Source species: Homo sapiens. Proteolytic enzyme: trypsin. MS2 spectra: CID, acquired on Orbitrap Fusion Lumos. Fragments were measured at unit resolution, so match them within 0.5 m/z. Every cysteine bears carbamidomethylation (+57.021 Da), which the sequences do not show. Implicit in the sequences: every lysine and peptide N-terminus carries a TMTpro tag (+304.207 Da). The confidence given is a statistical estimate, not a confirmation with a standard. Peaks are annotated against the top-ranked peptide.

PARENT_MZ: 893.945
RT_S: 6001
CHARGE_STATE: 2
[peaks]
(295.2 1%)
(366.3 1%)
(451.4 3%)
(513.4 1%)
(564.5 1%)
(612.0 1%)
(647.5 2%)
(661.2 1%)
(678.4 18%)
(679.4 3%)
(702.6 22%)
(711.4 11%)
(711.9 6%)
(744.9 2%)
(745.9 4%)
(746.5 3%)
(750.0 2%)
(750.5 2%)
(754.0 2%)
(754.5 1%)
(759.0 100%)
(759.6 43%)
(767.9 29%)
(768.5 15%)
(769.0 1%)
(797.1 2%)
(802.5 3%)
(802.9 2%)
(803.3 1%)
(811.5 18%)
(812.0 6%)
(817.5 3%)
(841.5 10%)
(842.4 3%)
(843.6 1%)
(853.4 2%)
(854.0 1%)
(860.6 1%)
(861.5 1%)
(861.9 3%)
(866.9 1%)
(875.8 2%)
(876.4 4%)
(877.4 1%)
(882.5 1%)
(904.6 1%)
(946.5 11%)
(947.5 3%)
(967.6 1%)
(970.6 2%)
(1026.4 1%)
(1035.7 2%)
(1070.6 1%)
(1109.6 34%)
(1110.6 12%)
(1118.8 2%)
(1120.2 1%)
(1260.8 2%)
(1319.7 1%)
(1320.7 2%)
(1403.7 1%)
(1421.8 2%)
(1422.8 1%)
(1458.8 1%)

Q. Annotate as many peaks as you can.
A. 678.4: y6; 679.4: y6 isotope; 817.5: b4; 841.5: y7; 842.4: y7 isotope; 946.5: b5; 947.5: b5 isotope; 1109.6: b6; 1110.6: b6 isotope; 1421.8: b9; 1422.8: b9 isotope

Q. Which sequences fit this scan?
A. {"YTTFEYPNTISF": "99%"}

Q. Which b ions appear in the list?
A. b4, b5, b6 and b9.

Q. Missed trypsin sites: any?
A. No, none.

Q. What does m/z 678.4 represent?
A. m/z 678.4, ion y6, the last 6 residues (PNTISF), charge 1+.